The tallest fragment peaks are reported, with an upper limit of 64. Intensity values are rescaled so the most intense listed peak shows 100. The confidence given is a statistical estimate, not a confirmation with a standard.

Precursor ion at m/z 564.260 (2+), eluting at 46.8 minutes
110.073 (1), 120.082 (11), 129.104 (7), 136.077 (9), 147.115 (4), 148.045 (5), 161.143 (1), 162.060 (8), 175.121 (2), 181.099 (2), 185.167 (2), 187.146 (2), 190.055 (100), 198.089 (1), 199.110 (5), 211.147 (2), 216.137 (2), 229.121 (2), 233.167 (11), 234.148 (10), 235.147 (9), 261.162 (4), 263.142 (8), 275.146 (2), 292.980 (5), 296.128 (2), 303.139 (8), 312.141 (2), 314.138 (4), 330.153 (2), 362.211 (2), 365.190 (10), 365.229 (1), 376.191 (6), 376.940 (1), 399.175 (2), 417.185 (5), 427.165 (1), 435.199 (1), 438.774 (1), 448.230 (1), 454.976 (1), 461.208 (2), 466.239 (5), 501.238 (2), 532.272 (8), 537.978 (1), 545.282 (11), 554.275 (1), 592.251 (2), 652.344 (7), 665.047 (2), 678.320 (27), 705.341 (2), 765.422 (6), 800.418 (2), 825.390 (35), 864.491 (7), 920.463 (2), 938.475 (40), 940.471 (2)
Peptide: [Acetyl]-M[Oxidation]IFDPTMSK [0.90]
PTMs: acetylation on the N-terminus and oxidation on M1
Formula: C49H78N10O16S2
Explained intensity: 77%
Organism: Homo sapiens
Neutral mass: 1126.505 Da
Matched peaks: b1 at 190.055; y8 at 938.475; y7 at 825.390; y6 at 678.320; F immonium at 120.082; y5-H2O at 545.282; int IF-CO at 233.167; y2 at 234.148; y3 at 365.190; b2 at 303.139; a1 at 162.060; y1-H2O at 129.104; int IFD at 376.191; int PT at 199.110; int PTMS at 417.185; y4 at 466.239; int DPT at 314.138; int IF at 261.162; y1 at 147.115; int PTM at 330.153; int PT-H2O at 181.099; int DPT-H2O at 296.128; y2-H2O at 216.137; b4-CH4SO at 501.238; int FDPT at 461.208; y8-H2O at 920.463; a2 at 275.146; int PTM-H2O at 312.141; y4-H2O at 448.230

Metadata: The material is from Homo sapiens. Acquired with HCD fragmentation.